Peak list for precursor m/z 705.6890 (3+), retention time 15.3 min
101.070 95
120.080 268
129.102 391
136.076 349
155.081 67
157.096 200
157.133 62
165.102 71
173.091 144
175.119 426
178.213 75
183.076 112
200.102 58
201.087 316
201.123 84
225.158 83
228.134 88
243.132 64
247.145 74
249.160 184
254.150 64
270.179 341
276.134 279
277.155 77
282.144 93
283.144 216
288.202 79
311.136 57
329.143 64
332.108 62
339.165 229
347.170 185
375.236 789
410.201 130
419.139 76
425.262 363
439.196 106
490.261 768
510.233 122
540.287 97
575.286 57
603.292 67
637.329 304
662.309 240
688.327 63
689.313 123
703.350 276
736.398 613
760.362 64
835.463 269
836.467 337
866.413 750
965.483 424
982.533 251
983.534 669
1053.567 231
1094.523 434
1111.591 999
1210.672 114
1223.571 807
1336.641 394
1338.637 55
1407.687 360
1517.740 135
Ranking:
1. GVIYFQAIEEVYYDHLR (99%)
PTMs: none
Mass error: -1.0 ppm
Matched intensity: 43%
Backbone bonds with an ion: 13 of 16
Measured neutral mass: 2114.045 Da
Residues the ladder does not order: G1-V2, Y4-Q6
Ion assignments: [(101.070, "Imm-Q"), (120.080, "Imm-F"), (129.102, "a2+"), (136.076, "Imm-Y"), (157.096, "b2+"), (175.119, "y1+"), (270.179, "b3+"), (288.202, "y2+"), (347.170, "FQA internal"), (425.262, "y3+"), (439.196, "YFQ internal"), (510.233, "YFQA internal"), (540.287, "y4+"), (703.350, "y5+"), (866.413, "y6+"), (965.483, "y7+"), (1094.523, "y8+"), (1223.571, "y9+"), (1336.641, "y10+"), (1407.687, "y11+"), (1517.740, "y12-H2O+")]

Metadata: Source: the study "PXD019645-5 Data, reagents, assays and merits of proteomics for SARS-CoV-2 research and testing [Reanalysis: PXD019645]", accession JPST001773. Cell lysate digested and fractionated offline (about 48 fractions); fractions analysed by LC-MS/MS on an Orbitrap Fusion Lumos, processed with MaxQuant. Proteins were digested with trypsin. Spectra were acquired on Orbitrap Fusion Lumos.